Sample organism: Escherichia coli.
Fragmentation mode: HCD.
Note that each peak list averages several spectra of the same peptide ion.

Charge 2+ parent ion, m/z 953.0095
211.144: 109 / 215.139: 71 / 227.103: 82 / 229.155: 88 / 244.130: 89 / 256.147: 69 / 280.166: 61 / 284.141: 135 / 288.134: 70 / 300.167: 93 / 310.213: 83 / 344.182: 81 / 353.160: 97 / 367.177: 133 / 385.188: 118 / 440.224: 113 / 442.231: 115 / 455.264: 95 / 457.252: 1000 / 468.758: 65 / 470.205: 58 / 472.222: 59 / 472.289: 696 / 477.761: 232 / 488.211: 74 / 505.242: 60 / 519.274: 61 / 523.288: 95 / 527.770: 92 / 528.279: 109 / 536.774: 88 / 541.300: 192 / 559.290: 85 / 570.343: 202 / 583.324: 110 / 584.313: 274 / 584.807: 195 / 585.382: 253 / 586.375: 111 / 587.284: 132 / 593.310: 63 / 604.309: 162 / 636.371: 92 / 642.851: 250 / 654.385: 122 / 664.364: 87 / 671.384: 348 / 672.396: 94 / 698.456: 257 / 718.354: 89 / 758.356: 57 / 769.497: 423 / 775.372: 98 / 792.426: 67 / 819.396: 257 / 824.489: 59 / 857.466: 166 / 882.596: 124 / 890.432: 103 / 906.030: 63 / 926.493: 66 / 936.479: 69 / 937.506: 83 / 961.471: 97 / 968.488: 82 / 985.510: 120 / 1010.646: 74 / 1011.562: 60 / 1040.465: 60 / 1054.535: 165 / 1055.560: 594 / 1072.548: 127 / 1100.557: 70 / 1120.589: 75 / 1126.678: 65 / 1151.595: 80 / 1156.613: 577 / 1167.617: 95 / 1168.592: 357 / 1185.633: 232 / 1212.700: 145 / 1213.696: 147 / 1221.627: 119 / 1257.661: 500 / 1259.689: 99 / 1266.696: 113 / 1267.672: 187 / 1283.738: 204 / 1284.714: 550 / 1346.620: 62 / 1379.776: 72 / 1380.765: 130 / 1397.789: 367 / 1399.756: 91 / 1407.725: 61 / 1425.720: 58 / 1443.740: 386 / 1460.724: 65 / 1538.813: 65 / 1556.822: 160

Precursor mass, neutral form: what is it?
It is 1904.004 Da, since (m/z − 1.00728) × 2 gives that value.

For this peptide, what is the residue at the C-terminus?
T, threonine.

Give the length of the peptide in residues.
The peptide has 18 residues.

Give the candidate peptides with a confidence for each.
#1 FGVSNVNGPISLVIWTTT (99%)

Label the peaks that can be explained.
1284.714 [b13], 1397.789 [b14], 1168.592 [b12-NH3], 1185.633 [b12], 1267.672 [b13-NH3], 1054.535 [b11-H2O], 604.309 [b6], 587.284 [b6-NH3], 1380.765 [b14-NH3], 1072.548 [b11], 985.510 [b10], 385.188 [internal NVNG], 1266.696 [b13-H2O], 775.372 [b8], 1167.617 [b12-H2O], 718.354 [b7], 244.130 [internal GVS], 968.488 [b10-NH3], 488.211 [b5-NH3], 1379.776 [b14-H2O], 505.242 [b5], 758.356 [b8-NH3]

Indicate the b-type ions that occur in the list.
b5, b6, b7, b8, b10, b11, b12, b13 and b14.

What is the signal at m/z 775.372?
The peak at m/z 775.372 is b8: the first 8 residues (FGVSNVNG), charge 1+.